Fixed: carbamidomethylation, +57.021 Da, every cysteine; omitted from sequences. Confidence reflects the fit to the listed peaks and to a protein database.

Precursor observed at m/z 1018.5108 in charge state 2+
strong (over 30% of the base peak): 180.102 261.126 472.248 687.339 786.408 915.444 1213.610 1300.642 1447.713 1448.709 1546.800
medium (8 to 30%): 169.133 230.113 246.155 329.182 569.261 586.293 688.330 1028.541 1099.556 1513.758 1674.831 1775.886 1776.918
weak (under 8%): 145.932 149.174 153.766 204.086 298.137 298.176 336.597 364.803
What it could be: {"LM(+15.99)TQVFSNALEVTNPEAR": "almost certain"}
Mods: oxidation on M2
Calculated monoisotopic mass: 2035.0044 Da
Mass error: +1.3 ppm
Matched intensity: 77%
Bond coverage: 12 of 17
Protein: Uncharacterized protein (MEDL_62771, A0A8S3V8T9)
Organism: Mytilus edulis
Precursor neutral mass: 2035.007 Da
Peak identities: 246.155: y2, 472.248: y4, 586.293: y5, 687.339: y6, 786.408: y7, 915.444: y8, 1028.541: y9, 1213.610: y11, 1300.642: y12, 1447.713: y13, 1674.831: y15, 1775.886: y16, 261.126: b2, 569.261: y5-NH3, 298.176: b3-CH4SO, 230.113: int(TQ), 298.137: int(PEA), 329.182: int(TQV), 1448.709: y13 iso1

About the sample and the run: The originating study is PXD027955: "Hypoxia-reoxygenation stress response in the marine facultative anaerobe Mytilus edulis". Origin (species): Mytilus edulis. Digestion was done with trypsin. The instrument used was Q Exactive.